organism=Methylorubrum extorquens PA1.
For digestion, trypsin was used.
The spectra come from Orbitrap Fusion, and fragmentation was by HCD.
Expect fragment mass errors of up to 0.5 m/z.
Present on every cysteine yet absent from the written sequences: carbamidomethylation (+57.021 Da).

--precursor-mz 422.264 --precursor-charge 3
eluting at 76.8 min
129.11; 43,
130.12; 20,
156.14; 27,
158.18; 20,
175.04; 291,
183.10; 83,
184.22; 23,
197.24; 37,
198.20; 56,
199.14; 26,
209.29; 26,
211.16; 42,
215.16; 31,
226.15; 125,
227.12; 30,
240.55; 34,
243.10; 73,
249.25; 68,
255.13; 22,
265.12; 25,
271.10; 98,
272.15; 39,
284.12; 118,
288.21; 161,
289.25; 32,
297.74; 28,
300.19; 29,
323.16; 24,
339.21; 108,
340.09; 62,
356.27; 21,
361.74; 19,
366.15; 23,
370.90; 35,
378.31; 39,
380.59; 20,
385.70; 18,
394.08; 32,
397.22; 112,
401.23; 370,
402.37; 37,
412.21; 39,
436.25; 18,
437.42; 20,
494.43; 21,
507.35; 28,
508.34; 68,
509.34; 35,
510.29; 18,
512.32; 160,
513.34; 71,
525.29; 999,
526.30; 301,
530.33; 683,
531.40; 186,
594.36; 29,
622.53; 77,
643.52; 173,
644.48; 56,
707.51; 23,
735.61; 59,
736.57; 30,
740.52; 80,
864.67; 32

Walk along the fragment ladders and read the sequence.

Precursor m/z 422.264, charge 3+, neutral mass 1263.770 Da.

We read the y series from the C-terminus, starting from water plus a proton (19.018):
y1 175.04: +156.02 = R
y2 288.21: +113.17 = L/I
y3 401.23: +113.02 = L/I
y4 530.33: +129.10 = E
y5 643.52: +113.19 = L/I
y6 740.52: +97.00 = P
Subtract the last y ion from the whole peptide (MH+): 524.26 = a gap (residues unknown)

Here is the b series, read from the N-terminus and starting from a proton (1.007):
b2 226.15: +225.14 = maybe K/Q + P; order not shown
b3 412.21: +186.06 = W
b4 525.29: +113.08 = L/I
b6 735.61: +210.32 = maybe L/I + P; order not shown

What the steps support is [225.14]WLPLELLR; they leave the rest open. L = Leu or Ile.

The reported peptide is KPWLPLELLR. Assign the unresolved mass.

225.14 = KP (calculated 225.148)
Whole peptide: calculated 1263.770 Da, measured 1263.770.

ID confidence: high, 99%
Explained peaks:
y1 +R	175.04
y2 +L	288.21
y3 +L	401.23
y4 +E	530.33
y5 +L	643.52
y6 +P	740.52
y6(2+)	370.90
b2 +KP	226.15
b3 +W	412.21
b4 +L	525.29
b6 +PL	735.61
y2-NH3	271.10
y4-H2O	512.32
b4-H2O	507.35
b4-NH3	508.34
a2	198.20
y3 13C	402.37
b4 13C	526.30
y4 13C	531.40
y5 13C	644.48
b6 13C	736.57